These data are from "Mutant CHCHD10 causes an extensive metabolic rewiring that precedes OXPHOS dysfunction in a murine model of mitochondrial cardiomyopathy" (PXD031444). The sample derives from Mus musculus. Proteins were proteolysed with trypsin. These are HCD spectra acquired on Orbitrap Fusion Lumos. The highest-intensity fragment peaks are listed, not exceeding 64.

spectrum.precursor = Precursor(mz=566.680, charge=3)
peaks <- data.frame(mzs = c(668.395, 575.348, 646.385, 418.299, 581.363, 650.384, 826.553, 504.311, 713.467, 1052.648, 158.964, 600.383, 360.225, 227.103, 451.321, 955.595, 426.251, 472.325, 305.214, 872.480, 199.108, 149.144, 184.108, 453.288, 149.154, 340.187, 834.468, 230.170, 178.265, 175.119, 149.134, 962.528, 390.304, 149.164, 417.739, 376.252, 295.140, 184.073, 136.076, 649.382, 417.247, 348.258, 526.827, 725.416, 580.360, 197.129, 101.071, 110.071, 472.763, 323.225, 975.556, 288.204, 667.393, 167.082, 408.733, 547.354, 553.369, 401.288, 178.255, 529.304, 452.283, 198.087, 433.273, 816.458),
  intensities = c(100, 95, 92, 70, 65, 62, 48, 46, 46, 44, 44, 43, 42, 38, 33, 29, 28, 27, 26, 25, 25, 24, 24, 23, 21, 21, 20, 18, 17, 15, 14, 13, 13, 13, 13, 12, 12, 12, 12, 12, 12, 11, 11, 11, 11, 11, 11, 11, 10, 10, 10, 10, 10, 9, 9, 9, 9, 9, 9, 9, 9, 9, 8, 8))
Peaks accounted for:
y1: 175.119
y2: 288.204
y3: 401.288
y4: 472.325
y5: 600.383
y6: 713.467
y7: 826.553
y8: 955.595
y9: 1052.648
y9²⁺: 526.827
b1: 376.252
b2: 433.273
b3: 504.311
b4: 575.348
b5: 646.385
b7: 872.480
a1: 348.258
a4: 547.354
internal-PEL: 340.187
imm. Q: 101.071
cleaved tag: 305.214
Proposed peptide: [TMTpro]-AGAAAPELLQALLR (99%)
Mods: a TMTpro tag on the N-terminus; Formula: C70[13C]7H133N19[15N]2O21; Explained intensity: 41%; Backbone bonds with an ion: 13 of 13; Protein: Nuclear factor NF-kappa-B p100 subunit (Nfkb2, Q9WTK5); Order not fixed by the main ion series: none